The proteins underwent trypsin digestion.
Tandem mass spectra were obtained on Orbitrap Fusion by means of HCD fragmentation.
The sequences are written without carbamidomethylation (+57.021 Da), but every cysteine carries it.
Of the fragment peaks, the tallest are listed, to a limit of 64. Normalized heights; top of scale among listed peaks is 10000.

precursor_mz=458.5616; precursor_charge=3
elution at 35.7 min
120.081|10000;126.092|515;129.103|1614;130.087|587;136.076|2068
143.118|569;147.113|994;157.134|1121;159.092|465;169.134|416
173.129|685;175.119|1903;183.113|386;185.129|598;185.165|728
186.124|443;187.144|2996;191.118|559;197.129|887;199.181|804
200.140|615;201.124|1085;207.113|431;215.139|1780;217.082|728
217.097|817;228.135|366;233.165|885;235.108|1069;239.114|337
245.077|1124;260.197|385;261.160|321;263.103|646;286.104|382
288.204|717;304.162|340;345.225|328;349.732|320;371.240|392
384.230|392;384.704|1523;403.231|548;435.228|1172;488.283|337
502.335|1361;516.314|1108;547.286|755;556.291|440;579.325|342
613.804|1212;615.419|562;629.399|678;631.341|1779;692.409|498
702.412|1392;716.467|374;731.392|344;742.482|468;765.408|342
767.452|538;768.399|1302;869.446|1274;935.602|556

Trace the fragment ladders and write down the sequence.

At charge 3+, a precursor m/z of 458.5616 gives a neutral mass of 1372.663 Da.

The y-ion series, read from the C-terminus, with a start of 19.018 (water plus a proton):
y1 175.119: +156.101 = R
y2 304.162: +129.043 = E
y3 403.231: +99.069 = V
y4 516.314: +113.083 = L/I
y5 631.341: +115.027 = D
y6 768.399: +137.058 = H
y7 869.446: +101.047 = T
Remaining mass between the last y ion and MH+: 504.22 = unidentified residues

What the steps support is <504.22>THDLVER; they leave the rest open. L = Leu or Ile.

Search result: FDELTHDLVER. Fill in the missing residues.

504.22 = FDEL (calculated 504.222)
Total: 1372.662 Da calculated, 1372.663 Da from the precursor.

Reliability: 99%
Ion assignments: F immonium (120.081); y1 (175.119); internal-LT-28 (187.144); internal-LT-18 (197.129); internal-LT (215.139); internal-DE-28 (217.082); a2 (235.108); internal-TH (239.114); internal-DE (245.077); b2 (263.103); y2 (304.162); y6(2+) (384.704); y3 (403.231); y7(2+) (435.228); y4 (516.314); y9-18(2+) (547.286); y9(2+) (556.291); y10(2+) (613.804); y5 (631.341); y6 (768.399); y7 (869.446)